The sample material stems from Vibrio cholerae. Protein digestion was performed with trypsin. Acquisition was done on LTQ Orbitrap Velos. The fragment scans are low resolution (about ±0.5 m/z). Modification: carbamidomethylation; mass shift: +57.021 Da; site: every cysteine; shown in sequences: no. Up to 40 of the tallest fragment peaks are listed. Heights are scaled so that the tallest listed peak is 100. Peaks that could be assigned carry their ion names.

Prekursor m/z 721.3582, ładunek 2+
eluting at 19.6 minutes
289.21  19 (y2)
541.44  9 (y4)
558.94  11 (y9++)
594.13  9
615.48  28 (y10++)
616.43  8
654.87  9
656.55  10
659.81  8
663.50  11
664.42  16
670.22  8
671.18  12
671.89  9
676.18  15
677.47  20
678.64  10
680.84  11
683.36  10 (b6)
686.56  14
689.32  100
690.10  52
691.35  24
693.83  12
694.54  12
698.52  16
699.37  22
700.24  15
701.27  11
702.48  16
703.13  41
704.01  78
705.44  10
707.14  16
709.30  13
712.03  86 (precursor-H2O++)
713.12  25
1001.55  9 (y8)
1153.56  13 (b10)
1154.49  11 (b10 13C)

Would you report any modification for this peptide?
Modified: yes (oxidation on M7).

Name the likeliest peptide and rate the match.
LVLDLEM[Oxidation]AHDNR
P(correct): 0.99